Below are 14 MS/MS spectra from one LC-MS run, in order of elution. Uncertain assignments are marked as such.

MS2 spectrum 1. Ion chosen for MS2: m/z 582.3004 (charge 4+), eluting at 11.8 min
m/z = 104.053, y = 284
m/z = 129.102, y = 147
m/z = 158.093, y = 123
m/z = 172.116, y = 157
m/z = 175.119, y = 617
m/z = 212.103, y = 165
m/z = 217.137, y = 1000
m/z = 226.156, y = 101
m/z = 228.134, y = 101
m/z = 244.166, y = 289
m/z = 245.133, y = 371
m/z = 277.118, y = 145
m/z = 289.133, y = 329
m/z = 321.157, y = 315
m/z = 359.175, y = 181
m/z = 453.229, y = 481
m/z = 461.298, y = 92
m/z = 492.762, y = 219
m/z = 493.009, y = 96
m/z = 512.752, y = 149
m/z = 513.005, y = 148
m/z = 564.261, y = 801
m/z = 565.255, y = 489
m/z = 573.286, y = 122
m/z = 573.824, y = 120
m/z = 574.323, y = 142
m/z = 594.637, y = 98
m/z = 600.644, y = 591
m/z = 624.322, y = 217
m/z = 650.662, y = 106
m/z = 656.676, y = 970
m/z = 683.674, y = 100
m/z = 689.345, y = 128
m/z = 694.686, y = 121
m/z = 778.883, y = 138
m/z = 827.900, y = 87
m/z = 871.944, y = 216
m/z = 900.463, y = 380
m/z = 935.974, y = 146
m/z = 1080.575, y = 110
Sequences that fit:
  MINPAGPTH[Oxidation]GHEIRPSDGKAPK, probability 0.15
  MINPAGPTHGH[Oxidation]EIRPSDGKAPK, probability 0.15
  other, probability 0.70
Annotated peaks (top candidate): {"y2+": 244.166, "y16++": 871.944, "y17++": 900.463, "y17+++": 600.644, "y18++": 935.974, "y18+++": 624.322, "y19+++": 656.676, "y20+++": 694.686, "b2+": 245.133, "b3+": 359.175, "y1-H2O+": 129.102, "y2-H2O+": 226.156, "a2+": 217.137, "int NP": 212.103, "int IN": 228.134, "M immonium": 104.053}

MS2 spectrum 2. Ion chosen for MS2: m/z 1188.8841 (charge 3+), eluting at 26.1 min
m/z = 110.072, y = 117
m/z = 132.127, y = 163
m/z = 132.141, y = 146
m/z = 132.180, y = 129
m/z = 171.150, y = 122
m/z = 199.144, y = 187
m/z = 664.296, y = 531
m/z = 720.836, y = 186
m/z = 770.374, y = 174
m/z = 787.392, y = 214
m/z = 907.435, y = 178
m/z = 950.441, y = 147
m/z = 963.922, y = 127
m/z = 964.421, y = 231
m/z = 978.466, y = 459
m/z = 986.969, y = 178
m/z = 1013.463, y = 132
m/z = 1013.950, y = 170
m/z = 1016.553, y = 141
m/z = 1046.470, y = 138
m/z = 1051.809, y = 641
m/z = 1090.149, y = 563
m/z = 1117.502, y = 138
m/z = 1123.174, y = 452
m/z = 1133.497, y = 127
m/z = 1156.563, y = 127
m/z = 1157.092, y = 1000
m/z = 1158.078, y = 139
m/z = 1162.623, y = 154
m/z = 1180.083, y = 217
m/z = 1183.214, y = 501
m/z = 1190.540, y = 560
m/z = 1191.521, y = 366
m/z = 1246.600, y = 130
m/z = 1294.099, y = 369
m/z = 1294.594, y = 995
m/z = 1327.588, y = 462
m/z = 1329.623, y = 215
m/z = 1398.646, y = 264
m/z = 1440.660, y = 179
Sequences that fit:
  VVVN[Deamidated]GNADHAPGNTMDEGFVVIHGSSGDVTGHSMR, probability 0.65
  VVVNGN[Deamidated]ADHAPGNTMDEGFVVIHGSSGDVTGHSMR, probability 0.10
  other, probability 0.25
Annotated peaks (top candidate): {"y7+": 787.392, "y10+": 1046.470, "y11+": 1133.497, "y12+": 1190.540, "y13+": 1327.588, "y13++": 664.296, "y14+": 1440.660, "y14++": 720.836, "y25++": 1294.099, "y26++": 1329.623, "b2+": 199.144, "b8+": 770.374, "b9+": 907.435, "b10+": 978.466, "b13+": 1246.600, "b19++": 963.922, "b20++": 1013.463, "b26-H2O++": 1294.594, "a2+": 171.150, "precursor-NH3+++": 1183.214, "H immonium": 110.072, "b19++ 13C": 964.421}

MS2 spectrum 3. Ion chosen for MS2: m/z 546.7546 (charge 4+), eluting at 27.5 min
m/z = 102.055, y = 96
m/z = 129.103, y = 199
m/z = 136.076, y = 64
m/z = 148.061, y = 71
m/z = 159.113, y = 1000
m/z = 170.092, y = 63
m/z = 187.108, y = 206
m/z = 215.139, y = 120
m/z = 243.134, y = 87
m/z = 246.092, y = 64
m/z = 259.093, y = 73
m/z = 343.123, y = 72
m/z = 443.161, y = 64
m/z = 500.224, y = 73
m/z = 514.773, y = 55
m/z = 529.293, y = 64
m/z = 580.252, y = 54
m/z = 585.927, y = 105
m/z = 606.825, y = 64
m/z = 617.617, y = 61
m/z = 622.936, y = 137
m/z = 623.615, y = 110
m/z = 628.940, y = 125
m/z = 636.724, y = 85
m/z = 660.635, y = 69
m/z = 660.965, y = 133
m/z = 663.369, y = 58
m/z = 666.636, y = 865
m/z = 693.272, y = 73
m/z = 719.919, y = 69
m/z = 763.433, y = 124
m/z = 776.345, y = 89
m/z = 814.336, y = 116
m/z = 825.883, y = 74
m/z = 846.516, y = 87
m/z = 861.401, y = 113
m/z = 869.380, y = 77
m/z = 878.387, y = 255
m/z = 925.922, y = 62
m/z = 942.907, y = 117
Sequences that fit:
  SVLEKNKIEEEAEAEVAEE plus a calcium ion in place of two protons (+37.947 Da), site not determined, probability 0.40
  other, probability 0.60
Annotated peaks: {"y1+": 148.061, "y14++": 814.336, "y15++": 878.387, "y15+++": 585.927, "y16++": 942.907, "y16+++": 628.940, "y17+++": 666.636, "b2+": 187.108, "y2-H2O+": 259.093, "a2+": 159.113, "int LE-CO": 215.139, "int LE": 243.134, "E immonium": 102.055}

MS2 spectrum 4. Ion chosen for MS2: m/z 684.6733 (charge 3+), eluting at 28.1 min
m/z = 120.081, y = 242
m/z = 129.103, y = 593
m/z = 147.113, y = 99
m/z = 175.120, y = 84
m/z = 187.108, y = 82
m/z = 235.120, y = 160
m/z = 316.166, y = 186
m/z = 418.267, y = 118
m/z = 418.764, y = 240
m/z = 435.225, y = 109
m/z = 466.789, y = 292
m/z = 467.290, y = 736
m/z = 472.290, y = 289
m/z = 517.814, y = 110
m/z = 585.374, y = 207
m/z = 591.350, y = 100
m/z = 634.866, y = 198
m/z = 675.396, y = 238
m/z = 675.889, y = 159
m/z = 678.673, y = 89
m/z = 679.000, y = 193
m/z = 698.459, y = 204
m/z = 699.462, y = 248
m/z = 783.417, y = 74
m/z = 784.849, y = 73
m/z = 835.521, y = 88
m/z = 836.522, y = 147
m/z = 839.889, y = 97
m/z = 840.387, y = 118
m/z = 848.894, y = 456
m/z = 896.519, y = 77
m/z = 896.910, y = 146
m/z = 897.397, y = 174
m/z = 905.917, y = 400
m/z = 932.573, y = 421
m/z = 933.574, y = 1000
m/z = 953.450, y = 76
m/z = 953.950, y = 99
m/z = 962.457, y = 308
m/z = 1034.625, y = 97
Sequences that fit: no reliable match

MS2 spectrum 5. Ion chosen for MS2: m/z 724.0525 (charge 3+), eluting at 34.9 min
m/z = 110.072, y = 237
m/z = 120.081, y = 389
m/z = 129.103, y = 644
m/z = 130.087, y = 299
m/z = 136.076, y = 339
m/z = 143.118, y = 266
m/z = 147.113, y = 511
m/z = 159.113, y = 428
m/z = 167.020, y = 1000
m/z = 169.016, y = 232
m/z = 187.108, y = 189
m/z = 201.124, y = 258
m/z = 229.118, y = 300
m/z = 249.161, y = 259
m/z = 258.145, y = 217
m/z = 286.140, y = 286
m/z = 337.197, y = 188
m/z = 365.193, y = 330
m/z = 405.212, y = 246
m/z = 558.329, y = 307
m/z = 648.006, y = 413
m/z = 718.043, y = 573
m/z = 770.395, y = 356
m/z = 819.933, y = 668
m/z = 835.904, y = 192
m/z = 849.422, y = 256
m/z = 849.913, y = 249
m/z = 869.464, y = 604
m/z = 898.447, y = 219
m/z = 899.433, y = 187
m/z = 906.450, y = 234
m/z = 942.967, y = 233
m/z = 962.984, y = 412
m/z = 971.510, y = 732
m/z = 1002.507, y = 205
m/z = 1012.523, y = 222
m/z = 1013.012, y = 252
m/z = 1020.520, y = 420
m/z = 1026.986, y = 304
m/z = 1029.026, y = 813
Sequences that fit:
  IDGFVVFVPNAEKGSVINVK with a potassium ion in place of a proton (+37.956 Da) (unlocalised), probability 0.40
  other, probability 0.60
Annotated peaks: {"y1+": 147.113, "y14++": 770.395, "y15++": 819.933, "y16++": 869.464, "y18++": 971.510, "y19++": 1029.026, "b2+": 229.118, "b3+": 286.140, "b16++": 849.422, "b18++": 962.984, "b19++": 1012.523, "y1-H2O+": 129.103, "y1-NH3+": 130.087, "y19-NH3++": 1020.520, "a2+": 201.124, "a3+": 258.145, "precursor-H2O+++": 718.043, "int SV-CO": 159.113, "int SV": 187.108, "F immonium": 120.081}

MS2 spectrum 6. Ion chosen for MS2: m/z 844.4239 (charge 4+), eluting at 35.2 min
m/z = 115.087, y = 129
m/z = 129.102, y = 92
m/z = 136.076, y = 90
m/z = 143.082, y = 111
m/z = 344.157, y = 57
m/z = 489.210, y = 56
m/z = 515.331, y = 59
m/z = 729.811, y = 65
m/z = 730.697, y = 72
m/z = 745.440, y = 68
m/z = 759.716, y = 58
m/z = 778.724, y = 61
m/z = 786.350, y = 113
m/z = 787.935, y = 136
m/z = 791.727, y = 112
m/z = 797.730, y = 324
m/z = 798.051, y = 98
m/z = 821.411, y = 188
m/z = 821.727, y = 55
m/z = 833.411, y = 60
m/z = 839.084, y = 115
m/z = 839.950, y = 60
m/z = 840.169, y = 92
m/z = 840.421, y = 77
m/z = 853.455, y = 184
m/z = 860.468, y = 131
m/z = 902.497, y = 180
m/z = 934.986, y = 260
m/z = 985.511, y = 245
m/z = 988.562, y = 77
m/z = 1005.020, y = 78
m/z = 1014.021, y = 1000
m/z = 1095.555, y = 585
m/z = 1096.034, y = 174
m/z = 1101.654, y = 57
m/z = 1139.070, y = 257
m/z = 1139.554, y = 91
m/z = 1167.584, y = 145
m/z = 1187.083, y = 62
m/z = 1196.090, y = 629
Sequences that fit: unknown

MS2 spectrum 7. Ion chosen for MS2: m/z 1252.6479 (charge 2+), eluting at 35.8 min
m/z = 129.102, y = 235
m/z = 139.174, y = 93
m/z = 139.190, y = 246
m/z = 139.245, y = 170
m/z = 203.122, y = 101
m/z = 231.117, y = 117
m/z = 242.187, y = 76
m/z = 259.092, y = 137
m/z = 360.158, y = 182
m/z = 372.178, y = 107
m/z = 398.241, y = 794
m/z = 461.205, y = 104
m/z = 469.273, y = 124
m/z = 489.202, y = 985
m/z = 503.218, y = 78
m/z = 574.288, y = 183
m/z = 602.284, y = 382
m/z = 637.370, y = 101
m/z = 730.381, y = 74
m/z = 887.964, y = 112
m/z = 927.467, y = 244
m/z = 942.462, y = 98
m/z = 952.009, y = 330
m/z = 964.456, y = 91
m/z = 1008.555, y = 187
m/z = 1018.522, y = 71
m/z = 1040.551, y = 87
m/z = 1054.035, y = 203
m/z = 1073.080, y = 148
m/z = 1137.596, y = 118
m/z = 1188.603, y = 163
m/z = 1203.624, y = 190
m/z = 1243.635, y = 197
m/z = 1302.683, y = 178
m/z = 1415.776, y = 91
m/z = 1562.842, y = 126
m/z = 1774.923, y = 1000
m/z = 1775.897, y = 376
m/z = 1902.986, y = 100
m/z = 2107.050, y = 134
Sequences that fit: no reliable match

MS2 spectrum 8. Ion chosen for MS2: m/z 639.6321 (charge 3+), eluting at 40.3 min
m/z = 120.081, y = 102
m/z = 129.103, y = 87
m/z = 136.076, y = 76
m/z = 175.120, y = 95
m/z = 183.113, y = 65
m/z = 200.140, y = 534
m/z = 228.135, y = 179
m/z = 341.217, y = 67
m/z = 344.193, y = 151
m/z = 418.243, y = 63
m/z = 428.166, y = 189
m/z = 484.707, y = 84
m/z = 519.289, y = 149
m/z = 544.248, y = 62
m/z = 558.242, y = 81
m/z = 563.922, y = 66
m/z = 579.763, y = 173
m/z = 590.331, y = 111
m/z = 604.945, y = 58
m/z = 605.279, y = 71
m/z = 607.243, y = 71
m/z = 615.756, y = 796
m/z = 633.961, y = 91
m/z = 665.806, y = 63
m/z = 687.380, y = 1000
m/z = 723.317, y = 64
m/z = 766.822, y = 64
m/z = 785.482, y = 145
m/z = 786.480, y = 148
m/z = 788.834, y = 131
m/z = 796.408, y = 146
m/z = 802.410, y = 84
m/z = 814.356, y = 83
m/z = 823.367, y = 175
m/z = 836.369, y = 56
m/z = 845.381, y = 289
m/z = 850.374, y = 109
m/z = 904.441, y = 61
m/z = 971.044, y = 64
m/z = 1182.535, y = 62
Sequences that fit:
  NILMDTELFDPATSGVR plus a calcium ion in place of two protons (+37.947 Da), site not determined, probability 0.45
  NLLMDTELFDPATSGVR + a calcium ion in place of two protons (+37.947 Da) (site open), probability 0.45
Annotated peaks (top candidate): {"y1+": 175.120, "y4+": 418.243, "y5+": 519.289, "y6+": 590.331, "y7+": 687.380, "y7++": 344.193, "y8+": 802.410, "y12++": 665.806, "y13++": 723.317, "y14++": 788.834, "y15++": 845.381, "y15+++": 563.922, "b2+": 228.135, "b3+": 341.217, "y15-H2O++": 836.369, "a2+": 200.140, "precursor-NH3+++": 633.961, "F immonium": 120.081}

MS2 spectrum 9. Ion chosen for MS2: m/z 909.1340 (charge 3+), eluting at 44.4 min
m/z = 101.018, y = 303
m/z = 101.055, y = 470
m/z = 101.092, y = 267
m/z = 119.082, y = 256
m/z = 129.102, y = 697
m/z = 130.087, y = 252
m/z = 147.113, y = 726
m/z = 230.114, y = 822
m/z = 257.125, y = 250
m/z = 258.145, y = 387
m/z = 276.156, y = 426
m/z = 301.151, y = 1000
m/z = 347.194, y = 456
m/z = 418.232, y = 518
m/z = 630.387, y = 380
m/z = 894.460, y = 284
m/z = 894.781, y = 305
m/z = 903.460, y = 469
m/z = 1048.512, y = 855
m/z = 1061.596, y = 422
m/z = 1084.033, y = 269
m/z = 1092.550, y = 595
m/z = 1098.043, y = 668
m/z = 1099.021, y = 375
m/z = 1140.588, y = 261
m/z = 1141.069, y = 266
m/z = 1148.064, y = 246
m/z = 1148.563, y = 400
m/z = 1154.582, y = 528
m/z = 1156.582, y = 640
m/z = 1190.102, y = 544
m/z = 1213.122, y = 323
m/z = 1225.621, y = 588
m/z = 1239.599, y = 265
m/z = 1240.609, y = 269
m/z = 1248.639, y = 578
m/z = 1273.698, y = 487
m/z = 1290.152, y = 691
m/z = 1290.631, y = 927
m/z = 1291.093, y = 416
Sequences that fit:
  TQAIQSAAESTEMLLRIDDVIAAEK, carrying a sodium ion in place of a proton (+21.982 Da) at an undetermined site, probability 0.40
  other, probability 0.60
Annotated peaks: {"y1+": 147.113, "y2+": 276.156, "y3+": 347.194, "y4+": 418.232, "y6+": 630.387, "y20++": 1092.550, "y21++": 1156.582, "y22++": 1213.122, "y23++": 1248.639, "b2+": 230.114, "b3+": 301.151, "b19++": 1048.512, "b20++": 1098.043, "b21++": 1154.582, "b22++": 1190.102, "b23++": 1225.621, "b24++": 1290.152, "y1-H2O+": 129.102, "y1-NH3+": 130.087, "y2-H2O+": 258.145, "y20-NH3++": 1084.033, "y21-NH3++": 1148.064, "precursor-NH3+++": 903.460, "y21-NH3++ 13C": 1148.563}

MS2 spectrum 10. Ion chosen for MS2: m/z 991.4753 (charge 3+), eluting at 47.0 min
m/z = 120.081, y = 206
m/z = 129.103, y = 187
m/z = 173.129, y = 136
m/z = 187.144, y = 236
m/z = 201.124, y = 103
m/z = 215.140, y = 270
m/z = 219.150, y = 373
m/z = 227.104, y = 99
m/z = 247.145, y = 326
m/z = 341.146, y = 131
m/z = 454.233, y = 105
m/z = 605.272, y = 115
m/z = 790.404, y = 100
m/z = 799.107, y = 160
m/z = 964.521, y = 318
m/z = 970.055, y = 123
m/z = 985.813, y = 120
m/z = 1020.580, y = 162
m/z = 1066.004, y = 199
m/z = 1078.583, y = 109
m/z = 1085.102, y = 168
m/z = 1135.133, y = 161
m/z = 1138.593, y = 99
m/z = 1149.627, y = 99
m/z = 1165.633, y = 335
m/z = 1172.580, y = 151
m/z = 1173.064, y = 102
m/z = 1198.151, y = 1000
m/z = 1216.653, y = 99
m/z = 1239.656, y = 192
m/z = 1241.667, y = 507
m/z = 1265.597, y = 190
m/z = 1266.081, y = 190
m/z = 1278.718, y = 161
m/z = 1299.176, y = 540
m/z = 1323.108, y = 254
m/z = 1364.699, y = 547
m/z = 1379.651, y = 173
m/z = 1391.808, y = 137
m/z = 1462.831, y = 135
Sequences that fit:
  ITIDGENVTLDLPENTAFMQNLQMVK, carrying a calcium ion in place of two protons (+37.947 Da) at an undetermined site, probability 0.40
  other, probability 0.60
Annotated peaks: {"y9+": 1138.593, "y18++": 1066.004, "y22++": 1265.597, "y23++": 1323.108, "y24++": 1379.651, "b2+": 215.140, "y1-H2O+": 129.103, "a2+": 187.144, "precursor-NH3+++": 985.813, "F immonium": 120.081}

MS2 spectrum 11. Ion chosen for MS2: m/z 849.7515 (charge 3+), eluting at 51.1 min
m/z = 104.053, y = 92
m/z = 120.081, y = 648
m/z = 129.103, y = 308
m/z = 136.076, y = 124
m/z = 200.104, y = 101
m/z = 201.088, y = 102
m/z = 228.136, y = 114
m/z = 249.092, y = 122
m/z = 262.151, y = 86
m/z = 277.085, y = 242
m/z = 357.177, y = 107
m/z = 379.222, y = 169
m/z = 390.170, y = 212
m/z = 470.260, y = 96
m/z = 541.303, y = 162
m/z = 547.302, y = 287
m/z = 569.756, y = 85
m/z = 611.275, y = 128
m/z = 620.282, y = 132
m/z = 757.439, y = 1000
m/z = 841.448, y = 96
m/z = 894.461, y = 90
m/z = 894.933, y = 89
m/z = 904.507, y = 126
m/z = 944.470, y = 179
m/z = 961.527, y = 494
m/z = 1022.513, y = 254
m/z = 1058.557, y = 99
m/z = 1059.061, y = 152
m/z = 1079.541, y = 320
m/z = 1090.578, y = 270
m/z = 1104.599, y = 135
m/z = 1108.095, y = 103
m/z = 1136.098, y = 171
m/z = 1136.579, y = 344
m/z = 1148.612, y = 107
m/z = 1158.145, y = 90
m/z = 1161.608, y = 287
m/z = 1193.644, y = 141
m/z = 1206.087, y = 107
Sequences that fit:
  M[Oxidation]ELNGVVIEDTFAEGFPIWVSR plus a sodium ion in place of a proton (+21.982 Da), site not determined, probability 0.90
Annotated peaks: {"y2+": 262.151, "y4+": 547.302, "y6+": 757.439, "y6++": 379.222, "y7+": 904.507, "y8+": 961.527, "y9+": 1090.578, "y10+": 1161.608, "y15++": 894.933, "y16++": 944.470, "y18++": 1022.513, "y19++": 1079.541, "b2+": 277.085, "b3+": 390.170, "a2+": 249.092, "int AE": 201.088, "int LN": 228.136, "int ELN": 357.177, "M immonium": 104.053, "F immonium": 120.081}

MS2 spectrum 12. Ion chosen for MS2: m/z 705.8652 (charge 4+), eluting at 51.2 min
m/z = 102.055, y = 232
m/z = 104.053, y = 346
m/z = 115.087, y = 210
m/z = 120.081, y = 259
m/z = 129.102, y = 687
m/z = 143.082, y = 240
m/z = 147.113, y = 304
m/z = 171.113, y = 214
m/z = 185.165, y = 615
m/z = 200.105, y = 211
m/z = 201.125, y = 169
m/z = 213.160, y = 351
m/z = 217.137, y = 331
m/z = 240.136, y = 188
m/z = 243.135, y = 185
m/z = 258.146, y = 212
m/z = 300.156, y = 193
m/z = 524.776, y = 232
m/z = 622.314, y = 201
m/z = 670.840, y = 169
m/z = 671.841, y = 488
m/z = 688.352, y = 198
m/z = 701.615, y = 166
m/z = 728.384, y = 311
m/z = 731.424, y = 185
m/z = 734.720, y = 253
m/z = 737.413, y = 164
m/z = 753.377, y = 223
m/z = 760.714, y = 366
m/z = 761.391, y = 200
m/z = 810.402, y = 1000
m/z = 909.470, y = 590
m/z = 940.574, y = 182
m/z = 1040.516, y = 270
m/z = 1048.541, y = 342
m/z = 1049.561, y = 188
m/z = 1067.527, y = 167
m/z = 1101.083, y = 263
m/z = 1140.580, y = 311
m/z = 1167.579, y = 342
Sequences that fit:
  AAGLEVPTSAIAVVAEGSADELKDLVEK with a potassium ion in place of a proton (+37.956 Da) (unlocalised), probability 0.40
  other, probability 0.60
Annotated peaks: {"y1+": 147.113, "y6+": 731.424, "y22++": 1140.580, "y22+++": 760.714, "b2+": 143.082, "b3+": 200.105, "y1-H2O+": 129.102, "y2-H2O+": 258.146, "a2+": 115.087, "precursor-NH3++++": 701.615, "E immonium": 102.055}

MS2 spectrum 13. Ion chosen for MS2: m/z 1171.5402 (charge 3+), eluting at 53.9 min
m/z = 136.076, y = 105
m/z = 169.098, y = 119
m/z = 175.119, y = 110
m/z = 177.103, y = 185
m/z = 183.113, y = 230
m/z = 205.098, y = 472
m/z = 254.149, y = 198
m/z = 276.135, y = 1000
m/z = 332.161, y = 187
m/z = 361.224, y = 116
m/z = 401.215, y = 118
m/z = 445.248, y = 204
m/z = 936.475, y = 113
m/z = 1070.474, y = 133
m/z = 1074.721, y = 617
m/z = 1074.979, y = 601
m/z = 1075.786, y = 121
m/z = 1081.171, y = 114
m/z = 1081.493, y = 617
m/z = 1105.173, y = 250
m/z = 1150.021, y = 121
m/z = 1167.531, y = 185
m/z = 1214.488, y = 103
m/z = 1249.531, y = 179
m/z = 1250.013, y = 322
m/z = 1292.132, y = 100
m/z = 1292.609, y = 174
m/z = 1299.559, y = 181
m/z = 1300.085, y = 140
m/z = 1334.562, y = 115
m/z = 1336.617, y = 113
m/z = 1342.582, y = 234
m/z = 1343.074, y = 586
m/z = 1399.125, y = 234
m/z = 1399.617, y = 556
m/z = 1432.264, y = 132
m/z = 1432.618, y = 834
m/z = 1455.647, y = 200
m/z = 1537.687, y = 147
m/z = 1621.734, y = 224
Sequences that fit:
  VTAPAYLISVAENDAIEYVSNSPMASENHPER with a calcium ion in place of two protons (+37.947 Da); the site is not settled, probability 0.40
  other, probability 0.60
Annotated peaks: {"y1+": 175.119, "y3+": 401.215, "y9+": 1070.474, "y10+": 1167.531, "y13+": 1455.647, "y22++": 1249.531, "y24++": 1342.582, "y25++": 1399.125, "y29+++": 1081.171, "y14-NH3+": 1537.687, "b2-H2O+": 183.113, "b3-H2O+": 254.149, "Y immonium": 136.076, "y24++ 13C": 1343.074, "y25++ 13C": 1399.617}

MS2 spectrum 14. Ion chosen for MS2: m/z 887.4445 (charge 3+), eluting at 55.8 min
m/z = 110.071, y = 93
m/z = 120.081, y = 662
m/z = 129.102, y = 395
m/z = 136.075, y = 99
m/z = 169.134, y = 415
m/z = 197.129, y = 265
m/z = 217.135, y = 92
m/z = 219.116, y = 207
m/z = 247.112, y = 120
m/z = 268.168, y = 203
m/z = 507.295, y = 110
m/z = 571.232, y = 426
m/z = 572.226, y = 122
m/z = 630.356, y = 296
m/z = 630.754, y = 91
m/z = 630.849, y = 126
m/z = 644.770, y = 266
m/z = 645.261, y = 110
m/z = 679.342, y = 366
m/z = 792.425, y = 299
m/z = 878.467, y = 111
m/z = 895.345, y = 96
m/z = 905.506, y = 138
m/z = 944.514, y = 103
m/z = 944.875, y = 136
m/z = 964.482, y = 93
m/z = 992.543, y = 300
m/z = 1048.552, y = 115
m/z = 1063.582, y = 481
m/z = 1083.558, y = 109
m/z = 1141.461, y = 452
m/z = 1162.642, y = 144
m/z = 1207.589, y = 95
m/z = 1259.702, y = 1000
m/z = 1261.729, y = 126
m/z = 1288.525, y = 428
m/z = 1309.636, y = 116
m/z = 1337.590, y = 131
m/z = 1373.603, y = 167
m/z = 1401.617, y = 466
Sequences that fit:
  M[Oxidation]VGFNPDNIDFIPVASLLGDNVFK + a sodium ion in place of a proton (+21.982 Da) (site open), probability 0.90
Annotated peaks: {"y3++": 197.129, "y4+": 507.295, "y6+": 679.342, "y7+": 792.425, "y8+": 905.506, "y9+": 992.543, "y10+": 1063.582, "y11+": 1162.642, "y12+": 1259.702, "y12++": 630.356, "y19++": 1048.552, "y22++": 1207.589, "b2+": 247.112, "b10+": 1141.461, "b11+": 1288.525, "b12+": 1401.617, "y1-H2O+": 129.102, "b6-NH3+": 645.261, "b8-H2O+": 895.345, "a2+": 219.116, "int PVA": 268.168, "F immonium": 120.081}

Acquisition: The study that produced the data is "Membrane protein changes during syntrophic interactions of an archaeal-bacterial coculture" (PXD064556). Species in the dataset: Nitratidesulfovibrio vulgaris str. Hildenborough and Methanococcus maripaludis S2. Sample conditions: treatment: monoculture; material: whole cells; medium: CCMA medium, anaerobic, 37 °C; time: stationary phase. Digest: trypsin. Instrument and fragmentation method: Orbitrap Exploris 480, HCD.